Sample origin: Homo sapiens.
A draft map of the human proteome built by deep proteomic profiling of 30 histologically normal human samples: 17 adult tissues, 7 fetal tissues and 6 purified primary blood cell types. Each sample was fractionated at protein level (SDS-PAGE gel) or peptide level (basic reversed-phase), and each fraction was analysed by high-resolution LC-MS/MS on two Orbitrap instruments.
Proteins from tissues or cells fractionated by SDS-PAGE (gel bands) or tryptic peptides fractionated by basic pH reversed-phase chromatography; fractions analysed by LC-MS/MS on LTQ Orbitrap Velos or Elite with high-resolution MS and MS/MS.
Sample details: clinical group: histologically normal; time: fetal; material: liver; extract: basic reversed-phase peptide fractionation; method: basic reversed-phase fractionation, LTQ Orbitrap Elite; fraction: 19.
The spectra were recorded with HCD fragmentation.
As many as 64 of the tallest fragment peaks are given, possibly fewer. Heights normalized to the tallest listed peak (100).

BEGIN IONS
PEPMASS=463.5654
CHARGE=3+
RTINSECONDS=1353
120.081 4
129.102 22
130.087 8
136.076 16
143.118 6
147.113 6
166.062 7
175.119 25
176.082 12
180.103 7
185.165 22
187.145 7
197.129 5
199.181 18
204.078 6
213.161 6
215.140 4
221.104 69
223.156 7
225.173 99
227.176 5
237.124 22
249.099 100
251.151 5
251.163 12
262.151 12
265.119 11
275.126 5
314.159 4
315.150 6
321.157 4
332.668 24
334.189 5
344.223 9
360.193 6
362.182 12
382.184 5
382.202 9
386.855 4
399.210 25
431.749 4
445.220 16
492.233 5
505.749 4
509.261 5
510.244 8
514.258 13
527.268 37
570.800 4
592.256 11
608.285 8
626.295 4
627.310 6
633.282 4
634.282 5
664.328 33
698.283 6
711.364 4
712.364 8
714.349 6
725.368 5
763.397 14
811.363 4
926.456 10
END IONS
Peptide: (pyro)-QHITYVHQHSR, 0.99
Modified residues: cyclisation to pyroglutamate on the N-terminus | Formula: C61H89N21O17 | Mass error: -0.1 ppm | Intensity explained: 60% | Source protein: DNA replication licensing factor MCM7 (MCM7, P33993) | Observed mass: 1387.674 Da | Residues the ladder does not order: Q1-H2
Matched peaks: 175.119: y(1) | 262.151: y(2) | 399.210: y(3) | 527.268: y(4) | 664.328: y(5) | 332.668: y(5)^2 | 763.397: y(6) | 382.202: y(6)^2 | 926.456: y(7) | 514.258: y(8)^2 | 570.800: y(9)^2 | 249.099: b(2) | 362.182: b(3) | 626.295: b(5) | 725.368: b(6) | 382.184: y(3)-NH3 | 509.261: y(4)-H2O | 510.244: y(4)-NH3 | 505.749: y(8)-NH3^2 | 445.220: b(4)-H2O | 608.285: b(5)-H2O | 221.104: a(2) | 334.189: a(3) | 187.145: internal-IT-CO | 197.129: internal-IT-H2O | 215.140: internal-IT | 223.156: internal-HI-CO | 237.124: internal-TY-CO | 251.151: internal-HI | 265.119: internal-TY | 136.076: imm(Y)